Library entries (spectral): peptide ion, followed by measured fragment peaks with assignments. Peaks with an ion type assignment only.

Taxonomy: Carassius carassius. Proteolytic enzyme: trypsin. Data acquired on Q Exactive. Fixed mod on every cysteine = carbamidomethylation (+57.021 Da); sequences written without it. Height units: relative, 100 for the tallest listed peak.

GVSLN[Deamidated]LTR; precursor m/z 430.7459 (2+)
157.097 Th / 8 <b2>
173.128 Th / 17 <int SL-CO>
175.119 Th / 5 <y1>
201.124 Th / 4 <int SL>
226.119 Th / 4 <b3-H2O>
244.130 Th / 2 <b3>
421.739 Th / 2 <p-H2O++>
504.277 Th / 42 <y4>
617.361 Th / 16 <y5>
686.387 Th / 4 <y6-H2O>
704.393 Th / 100 <y6>
Assignment confidence: 90%